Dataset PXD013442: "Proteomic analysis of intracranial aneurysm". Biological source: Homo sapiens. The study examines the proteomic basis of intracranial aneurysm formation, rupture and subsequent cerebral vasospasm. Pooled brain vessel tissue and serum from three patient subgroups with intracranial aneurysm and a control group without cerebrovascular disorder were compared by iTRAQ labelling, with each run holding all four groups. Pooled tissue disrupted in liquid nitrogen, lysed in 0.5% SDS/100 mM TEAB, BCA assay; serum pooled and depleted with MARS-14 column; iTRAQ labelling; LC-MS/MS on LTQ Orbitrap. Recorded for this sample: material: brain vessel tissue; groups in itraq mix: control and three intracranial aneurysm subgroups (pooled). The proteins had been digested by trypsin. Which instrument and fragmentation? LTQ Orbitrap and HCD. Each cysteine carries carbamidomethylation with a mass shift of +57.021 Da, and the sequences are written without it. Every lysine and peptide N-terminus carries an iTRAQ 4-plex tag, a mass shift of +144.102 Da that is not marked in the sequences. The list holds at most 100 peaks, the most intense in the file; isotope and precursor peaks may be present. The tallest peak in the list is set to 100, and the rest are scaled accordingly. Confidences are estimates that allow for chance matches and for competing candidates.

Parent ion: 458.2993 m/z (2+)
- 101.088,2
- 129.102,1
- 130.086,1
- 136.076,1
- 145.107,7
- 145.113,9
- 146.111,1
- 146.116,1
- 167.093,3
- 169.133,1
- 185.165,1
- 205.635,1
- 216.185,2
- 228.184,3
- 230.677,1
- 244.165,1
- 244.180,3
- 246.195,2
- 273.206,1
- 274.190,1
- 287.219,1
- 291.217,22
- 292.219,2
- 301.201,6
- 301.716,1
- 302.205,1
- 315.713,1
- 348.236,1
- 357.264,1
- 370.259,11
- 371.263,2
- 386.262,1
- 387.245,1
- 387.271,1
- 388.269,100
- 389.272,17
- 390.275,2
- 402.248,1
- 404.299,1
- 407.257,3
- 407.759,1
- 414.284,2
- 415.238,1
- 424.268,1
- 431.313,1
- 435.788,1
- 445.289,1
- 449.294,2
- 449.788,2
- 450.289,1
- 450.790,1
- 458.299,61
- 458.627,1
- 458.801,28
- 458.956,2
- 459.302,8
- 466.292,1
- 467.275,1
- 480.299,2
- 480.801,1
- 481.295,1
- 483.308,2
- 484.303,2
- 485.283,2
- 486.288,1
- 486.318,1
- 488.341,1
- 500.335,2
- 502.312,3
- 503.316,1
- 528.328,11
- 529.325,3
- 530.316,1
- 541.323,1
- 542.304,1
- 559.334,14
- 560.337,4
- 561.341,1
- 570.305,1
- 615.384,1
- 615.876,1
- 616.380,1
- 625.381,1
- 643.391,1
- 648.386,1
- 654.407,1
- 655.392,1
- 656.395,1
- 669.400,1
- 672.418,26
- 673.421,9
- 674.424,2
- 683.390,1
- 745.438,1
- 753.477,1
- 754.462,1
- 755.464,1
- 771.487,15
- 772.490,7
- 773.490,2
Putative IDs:
1. VGLGGPK: 40%
2. VGGLGPK: 35%
The peaks leave doubt about the order of one residue pair.
Peaks accounted for (best match):
216.185 → a1
244.180 → b1
273.206 → a2
274.190 → y1-NH3
291.217 → y1
292.219 → y1 isotope
301.201 → b2
302.205 → b2 isotope
370.259 → y2-H2O
371.263 → y2-H2O isotope
388.269 → y2
389.272 → y2 isotope
390.275 → y2 2nd isotope
414.284 → b3
445.289 → y3
449.294 → precursor-H2O++
449.788 → precursor-NH3++
450.289 → precursor-NH3++ isotope
450.790 → precursor-NH3++ 2nd isotope
458.299 → precursor++
458.801 → precursor++ isotope
459.302 → precursor++ 2nd isotope
484.303 → y4-H2O
485.283 → y4-NH3
486.288 → y4-NH3 isotope
500.335 → a5
502.312 → y4
503.316 → y4 isotope
528.328 → b5
625.381 → b6
655.392 → y6-NH3
656.395 → y6-NH3 isotope
672.418 → y6
673.421 → y6 isotope
674.424 → y6 2nd isotope